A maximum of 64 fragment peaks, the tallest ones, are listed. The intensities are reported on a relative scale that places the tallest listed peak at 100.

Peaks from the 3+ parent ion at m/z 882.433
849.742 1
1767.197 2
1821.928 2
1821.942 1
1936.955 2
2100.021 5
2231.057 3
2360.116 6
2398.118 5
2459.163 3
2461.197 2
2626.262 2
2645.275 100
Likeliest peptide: VSVEMYDMSGKLVSSEDKISPDTK, 90%
Modified residues: none
Intensity explained: 93%
Bonds covered: 7 of 23
Precursor neutral mass: 2644.277 Da
Stretches of unproven order: V1-S2, M8-D22, T23-K24
Assignments: 1821.928 y17 | 1936.955 y18 | 2100.021 y19 | 2231.057 y20 | 2360.116 y21 | 2398.118 b22 | 2459.163 y22 | 2645.275 precursor

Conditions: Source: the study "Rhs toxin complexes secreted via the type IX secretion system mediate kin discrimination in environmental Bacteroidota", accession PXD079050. The sample was prepared from Chryseobacterium nematophagum. Experimental condition: material: culture supernatant (secreted proteins); genotype: wild type; time: overnight culture; extract: TCA precipitation. enzyme=trypsin. The measurements were made on timsTOF HT.